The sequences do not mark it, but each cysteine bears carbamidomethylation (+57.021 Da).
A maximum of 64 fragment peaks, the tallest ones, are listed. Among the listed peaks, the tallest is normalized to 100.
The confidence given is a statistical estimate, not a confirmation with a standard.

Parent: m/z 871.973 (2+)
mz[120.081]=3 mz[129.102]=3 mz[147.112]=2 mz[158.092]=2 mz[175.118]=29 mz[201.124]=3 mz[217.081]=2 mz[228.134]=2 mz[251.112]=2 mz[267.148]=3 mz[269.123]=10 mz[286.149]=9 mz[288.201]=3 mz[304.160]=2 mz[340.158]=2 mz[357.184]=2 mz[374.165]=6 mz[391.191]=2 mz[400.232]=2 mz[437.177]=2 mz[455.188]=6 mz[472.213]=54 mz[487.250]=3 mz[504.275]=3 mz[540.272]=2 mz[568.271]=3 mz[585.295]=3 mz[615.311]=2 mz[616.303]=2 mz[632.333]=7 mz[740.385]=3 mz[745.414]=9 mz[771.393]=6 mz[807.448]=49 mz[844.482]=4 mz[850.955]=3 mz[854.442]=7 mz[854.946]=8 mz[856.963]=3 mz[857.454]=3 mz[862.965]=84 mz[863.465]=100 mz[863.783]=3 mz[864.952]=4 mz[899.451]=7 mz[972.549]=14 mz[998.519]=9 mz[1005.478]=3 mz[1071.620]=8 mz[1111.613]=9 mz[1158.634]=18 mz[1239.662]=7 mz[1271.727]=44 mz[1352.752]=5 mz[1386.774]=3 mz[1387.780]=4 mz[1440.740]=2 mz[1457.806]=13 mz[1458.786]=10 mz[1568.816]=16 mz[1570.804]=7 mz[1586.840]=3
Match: ERADLSVQVIQLSER
Estimated probability: 0.99
Elemental formula: C73H127N23O26
Bonds covered: 14 of 14
Source protein: Paramyosin (100114679, A0A7M7H8N9)
Protein positions: 63-77
Precursor neutral mass: 1741.931 Da
Fragment ions: 863.465: parent-NH3++, 862.965: parent-H2O++, 472.213: b4, 807.448: y14++, 1271.727: y11, 175.118: y1, 1158.634: y10, 1568.816: b14, 972.549: y8, 1457.806: y13, 269.123: b2-NH3, 286.149: b2, 998.519: b9, 745.414: y6, 1111.613: b10, 1071.620: y9, 899.451: b8, 1239.662: b11, 632.333: y5, 455.188: b4-NH3, 374.165: y3-NH3, 771.393: b7, 1352.752: b12, 844.482: y7, 504.275: y4, 487.250: y4-NH3, 585.295: b5, 568.271: b5-NH3, 201.124: int LS, 158.092: y1-NH3, 391.191: y3, 615.311: y5-NH3, 217.081: int SE, 340.158: b3-NH3, 357.184: b3, 228.134: int VQ, 304.160: y2

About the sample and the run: Taxonomy: Nasonia vitripennis. Protein digestion was performed with trypsin. The peptides were measured on Q Exactive HF.